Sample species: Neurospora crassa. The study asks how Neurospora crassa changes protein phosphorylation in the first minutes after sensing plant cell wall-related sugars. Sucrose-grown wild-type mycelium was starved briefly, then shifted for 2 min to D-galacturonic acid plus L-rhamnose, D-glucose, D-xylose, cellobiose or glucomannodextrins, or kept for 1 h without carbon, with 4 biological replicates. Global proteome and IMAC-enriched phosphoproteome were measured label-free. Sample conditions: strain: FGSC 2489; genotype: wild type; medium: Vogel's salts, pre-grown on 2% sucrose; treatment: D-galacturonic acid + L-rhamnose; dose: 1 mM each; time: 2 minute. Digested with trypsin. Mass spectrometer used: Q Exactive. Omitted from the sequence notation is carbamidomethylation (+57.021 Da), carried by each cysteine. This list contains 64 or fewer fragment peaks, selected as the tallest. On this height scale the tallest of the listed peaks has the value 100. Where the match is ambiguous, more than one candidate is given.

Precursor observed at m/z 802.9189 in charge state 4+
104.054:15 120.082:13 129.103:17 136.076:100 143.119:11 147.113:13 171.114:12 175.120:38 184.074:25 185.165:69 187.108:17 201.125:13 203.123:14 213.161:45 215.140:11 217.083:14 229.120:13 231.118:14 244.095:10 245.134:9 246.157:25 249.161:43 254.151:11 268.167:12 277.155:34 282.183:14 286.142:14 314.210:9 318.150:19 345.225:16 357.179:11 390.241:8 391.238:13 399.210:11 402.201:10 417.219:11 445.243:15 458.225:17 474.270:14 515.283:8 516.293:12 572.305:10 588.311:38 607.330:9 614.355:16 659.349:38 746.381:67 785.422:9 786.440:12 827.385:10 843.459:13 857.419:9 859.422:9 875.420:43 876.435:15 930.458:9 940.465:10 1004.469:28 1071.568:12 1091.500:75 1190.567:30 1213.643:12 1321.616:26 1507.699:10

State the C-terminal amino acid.
It is arginine (R).

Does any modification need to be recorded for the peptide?
None to report.

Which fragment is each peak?
175.120 y1 +R, 246.157 y2 +A, 345.225 y3 +V, 474.270 y4 +E, 588.311 y5 +N, 659.349 y6 +A, 746.381 y7 +S, 875.420 y8 +E, 1004.469 y9 +E, 1091.500 y10 +S, 1190.567 y11 +V, 1321.616 y12 +M, 1507.699 y14 +SV, 213.161 b2 +VI, 314.210 b3 +T, 515.283 b6 +SGG, 614.355 b7 +V, 786.440 b9 +TA, 843.459 b10 +G, 1071.568 b12 +LD, 1213.643 b14 +AA, 229.120 y4-NH3++, 286.142 y5-NH3++, 857.419 y8-H2O, 185.165 a2, 143.119 GL-CO internal, 171.114 GL internal, 187.108 VS internal, 201.125 VT internal, 203.123 VM-CO internal, 215.140 IT internal, 217.083 SE internal, 231.118 VM internal, 244.095 NE internal, 249.161 LY-CO internal, 277.155 LY internal, 318.150 SVM internal, 357.179 AGLD internal, 390.241 LYL internal, 417.219 VSVM internal, 104.054 immonium M, 136.076 immonium Y

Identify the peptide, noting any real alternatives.
VITSGGVTAGLDAALYLVSVMVSEESANEVAR - 0.99

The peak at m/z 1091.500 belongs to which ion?
Peak m/z 1091.500 -> y10: the last 10 residues (SEESANEVAR), charge 1+.

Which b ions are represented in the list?
b2, b3, b6, b7, b9, b10, b12 and b14.

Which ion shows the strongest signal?
The peak at m/z 136.076 comes from immonium Y, that is, the immonium ion of tyrosine.